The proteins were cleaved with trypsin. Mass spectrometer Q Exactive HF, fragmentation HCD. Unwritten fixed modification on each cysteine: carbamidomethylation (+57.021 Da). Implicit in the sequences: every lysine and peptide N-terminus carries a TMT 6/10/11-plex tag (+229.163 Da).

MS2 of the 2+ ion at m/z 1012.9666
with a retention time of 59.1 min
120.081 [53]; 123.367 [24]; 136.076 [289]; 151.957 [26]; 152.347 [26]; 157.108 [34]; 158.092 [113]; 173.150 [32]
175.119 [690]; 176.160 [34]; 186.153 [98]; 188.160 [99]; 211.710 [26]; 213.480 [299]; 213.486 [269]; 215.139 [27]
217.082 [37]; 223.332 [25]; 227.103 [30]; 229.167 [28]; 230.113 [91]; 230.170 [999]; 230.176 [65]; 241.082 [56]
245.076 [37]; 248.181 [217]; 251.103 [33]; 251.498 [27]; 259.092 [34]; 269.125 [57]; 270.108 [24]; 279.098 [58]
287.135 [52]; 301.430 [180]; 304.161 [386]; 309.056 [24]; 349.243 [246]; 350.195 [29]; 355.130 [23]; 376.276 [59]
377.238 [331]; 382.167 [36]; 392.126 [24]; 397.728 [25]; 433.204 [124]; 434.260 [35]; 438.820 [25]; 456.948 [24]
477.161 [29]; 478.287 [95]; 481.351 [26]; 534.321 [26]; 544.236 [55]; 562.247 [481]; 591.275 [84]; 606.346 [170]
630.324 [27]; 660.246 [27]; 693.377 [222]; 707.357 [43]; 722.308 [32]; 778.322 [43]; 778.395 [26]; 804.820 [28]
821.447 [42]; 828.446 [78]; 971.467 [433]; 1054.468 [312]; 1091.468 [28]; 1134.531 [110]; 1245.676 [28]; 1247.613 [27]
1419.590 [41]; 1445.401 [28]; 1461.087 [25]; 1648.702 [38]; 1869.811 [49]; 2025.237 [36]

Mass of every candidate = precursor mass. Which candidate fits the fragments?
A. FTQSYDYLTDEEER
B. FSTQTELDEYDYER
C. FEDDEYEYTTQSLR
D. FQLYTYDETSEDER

Best fit: A
Matched fragment ions of the b and y series: 15 for A, 5 for B, 3 for C and 4 for D.

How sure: 0.99
Fragment ions: imm F 120.081; imm Y 136.076; y(1)-H2O 157.108; y(1)-NH3 158.092; y(1) 175.119; int LT 215.139; int TD 217.082; int TQ 230.113; whole tag 230.170; int EE-H2O 241.082; int DE 245.076; int SY 251.103; int EE 259.092; int YD 279.098; y(2)-NH3 287.135; y(2) 304.161; a(1) 349.243; b(1) 377.238; y(3) 433.204; b(2) 478.287; y(4)-H2O 544.236; y(4) 562.247; b(3) 606.346; y(5)-NH3 660.246; b(4) 693.377; y(6) 778.322; b(6) 971.467; y(8) 1054.468; b(7) 1134.531; b(8) 1247.613; y(11) 1419.590; y(13) 1648.702